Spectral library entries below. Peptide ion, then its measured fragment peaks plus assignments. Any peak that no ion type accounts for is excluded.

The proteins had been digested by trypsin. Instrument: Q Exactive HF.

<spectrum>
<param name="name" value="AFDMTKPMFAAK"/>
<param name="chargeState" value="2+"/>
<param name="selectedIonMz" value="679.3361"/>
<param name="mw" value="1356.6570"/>
<peak_mz>129.102 664.347 120.080 191.117 334.139 147.112 201.122 219.112 130.086 1139.552 893.489 218.149 792.438 447.205 518.244 570.276 289.185 376.168</peak_mz>
<ab>100 67 62 58 51 31 28 27 24 18 18 17 15 14 12 11 11 9</ab>
<ion>"y1-H2O" "y6" "imm(F)" "a2" "b3" "y1" "y2-NH3" "b2" "y1-NH3" "y10" "y8" "y2" "y7" "internal PMFA" "internal PMFAA" "y10 2+" "y3" "internal PMF"</ion>
</spectrum>
Match probability: 99%

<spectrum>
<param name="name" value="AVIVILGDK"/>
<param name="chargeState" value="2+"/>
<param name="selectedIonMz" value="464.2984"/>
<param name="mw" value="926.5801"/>
<peak_mz>143.117 545.328 432.244 171.112 644.395 757.479 319.160 213.159 185.164 326.243 129.102 284.195 147.112 262.139 199.179 130.086 399.224 383.264 227.174 286.139 244.128 414.235</peak_mz>
<ab>100 52 52 45 44 42 38 37 37 16 16 14 14 10 8 6 6 6 6 3 3 2</ab>
<ion>"a2" "y5" "y4" "b2" "y6" "y7" "y3" "internal VI" "internal VI-CO" "internal IVI" "y1-H2O" "b3" "y1" "y2" "internal IL-CO" "y1-NH3" "internal ILGD" "b4" "internal IL" "internal LGD" "y2-H2O" "y4-H2O"</ion>
</spectrum>
Match probability: 99%

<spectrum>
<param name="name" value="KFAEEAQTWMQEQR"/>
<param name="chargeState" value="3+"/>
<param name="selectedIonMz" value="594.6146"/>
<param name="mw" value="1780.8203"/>
<peak_mz>120.080 159.091 691.315 560.275 303.176 101.071 877.389 175.118 104.053 804.383 978.433 432.219 888.408 230.112</peak_mz>
<ab>100 45 38 26 15 14 12 12 10 10 9 8 8 8</ab>
<ion>"imm(F)" "imm(W)" "y5" "y4" "y2" "imm(Q)" "y6" "y1" "imm(M)" "b7" "y7" "y3" "b8-NH3" "b4-NH3 2+"</ion>
</spectrum>
Match probability: 99%